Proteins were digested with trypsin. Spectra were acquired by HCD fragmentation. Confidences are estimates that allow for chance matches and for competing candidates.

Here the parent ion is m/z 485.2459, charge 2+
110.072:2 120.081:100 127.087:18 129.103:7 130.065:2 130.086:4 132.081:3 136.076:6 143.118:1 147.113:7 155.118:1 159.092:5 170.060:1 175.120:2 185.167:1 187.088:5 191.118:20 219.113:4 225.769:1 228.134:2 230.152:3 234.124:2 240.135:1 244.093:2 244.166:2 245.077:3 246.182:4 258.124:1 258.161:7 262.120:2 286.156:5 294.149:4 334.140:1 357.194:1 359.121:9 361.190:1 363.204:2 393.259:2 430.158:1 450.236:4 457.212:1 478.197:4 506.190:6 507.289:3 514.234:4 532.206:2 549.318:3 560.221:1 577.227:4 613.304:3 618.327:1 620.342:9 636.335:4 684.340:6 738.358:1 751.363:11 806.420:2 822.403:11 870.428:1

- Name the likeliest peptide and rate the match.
  VWAVGYM[+15.9949]K [almost certain]

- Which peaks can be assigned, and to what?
  147.113,y(1)
294.149,y(2)
457.212,y(3)
514.234,y(4)
613.304,y(5)
684.340,y(6)
870.428,y(7)
286.156,b(2)
357.194,b(3)
129.103,y(1)-H2O
130.086,y(1)-NH3
230.152,y(2)-CH4SO
450.236,y(4)-CH4SO
620.342,y(6)-CH4SO
806.420,y(7)-CH4SO
258.161,a(2)
136.076,Y immonium
159.092,W immonium

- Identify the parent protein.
  Coatomer subunit beta' (CFC21_107215, A0A9R1MFZ6), residues 274 to 281; number of other genes with the same peptide: 4.

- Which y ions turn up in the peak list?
  y1, y2, y3, y4, y5, y6 and y7.

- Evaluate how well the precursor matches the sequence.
  The calculated value is m/z 485.2468, and the resulting error is -1.8 ppm.

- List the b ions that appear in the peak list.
  b2 and b3.